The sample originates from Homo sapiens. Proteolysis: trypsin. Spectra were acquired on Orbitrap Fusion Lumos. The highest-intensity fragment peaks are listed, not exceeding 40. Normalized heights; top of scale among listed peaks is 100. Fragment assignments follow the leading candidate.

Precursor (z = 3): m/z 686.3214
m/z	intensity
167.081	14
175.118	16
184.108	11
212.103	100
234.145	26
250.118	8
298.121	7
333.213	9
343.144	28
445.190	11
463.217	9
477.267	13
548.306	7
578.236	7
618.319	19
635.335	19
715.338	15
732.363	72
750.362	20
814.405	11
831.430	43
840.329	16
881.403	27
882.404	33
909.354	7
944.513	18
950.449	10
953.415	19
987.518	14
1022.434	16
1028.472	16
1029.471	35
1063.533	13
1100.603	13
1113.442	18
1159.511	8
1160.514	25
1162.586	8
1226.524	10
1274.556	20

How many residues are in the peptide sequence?
It has 17 residues.

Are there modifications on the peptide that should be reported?
Yes. What should be reported: carbamidomethylation on C9.

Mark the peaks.
175.118 y1; 250.118 a3; 578.236 b5; 618.319 y5; 715.338 y6-NH3; 732.363 y6; 814.405 y7-NH3; 831.430 y7; 840.329 b7; 944.513 y8; 953.415 b8; 1113.442 b9; 1226.524 b10

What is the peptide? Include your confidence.
GYGHYFDLC(cam)LVNSNLER (99%)

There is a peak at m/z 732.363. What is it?
The ion y6 accounts for m/z 732.363: the last 6 residues (NSNLER), charge 1+.

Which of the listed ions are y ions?
y1, y5, y6, y7 and y8.